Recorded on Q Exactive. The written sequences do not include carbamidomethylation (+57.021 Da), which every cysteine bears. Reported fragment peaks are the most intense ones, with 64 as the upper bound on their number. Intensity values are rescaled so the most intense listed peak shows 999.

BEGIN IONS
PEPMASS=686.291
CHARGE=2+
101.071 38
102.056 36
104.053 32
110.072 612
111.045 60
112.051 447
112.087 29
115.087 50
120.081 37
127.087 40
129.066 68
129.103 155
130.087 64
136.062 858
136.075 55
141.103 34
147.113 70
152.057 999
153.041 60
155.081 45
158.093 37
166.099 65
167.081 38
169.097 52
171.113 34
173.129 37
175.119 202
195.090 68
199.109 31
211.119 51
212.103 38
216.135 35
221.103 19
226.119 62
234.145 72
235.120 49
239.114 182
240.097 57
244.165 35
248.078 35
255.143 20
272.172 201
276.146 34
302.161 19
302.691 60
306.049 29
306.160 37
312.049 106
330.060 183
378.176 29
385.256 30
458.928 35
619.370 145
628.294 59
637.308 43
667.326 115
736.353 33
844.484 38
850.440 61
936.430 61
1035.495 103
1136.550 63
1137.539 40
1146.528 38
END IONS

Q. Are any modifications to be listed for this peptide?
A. Yes; phosphorylation on S6.

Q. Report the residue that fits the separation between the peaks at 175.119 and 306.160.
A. They sit 131.041 apart, and that matches methionine (M) (residue mass 131.040).

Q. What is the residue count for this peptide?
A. 11 residues in total.

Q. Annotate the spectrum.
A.
- y1, 175.12
- y2, 306.16
- y5, 667.33
- b2, 239.11
- y1-NH3, 158.09
- y6-H3PO4, 736.35
- y8-H3PO4, 936.43
- y9-H3PO4, 1035.50
- y10-H3PO4, 1136.55
- b2-H2O, 221.10
- a2, 211.12
- precursor-H3PO4++, 637.31
- imm(E), 102.06
- imm(M), 104.05
- imm(H), 110.07
- imm(R-NH3), 112.09
- imm(Y), 136.08
- y10-H3PO4 13C, 1137.54

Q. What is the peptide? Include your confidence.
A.
1. HTVAES(ph)PTYMR, probability 0.98

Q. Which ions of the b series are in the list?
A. b2.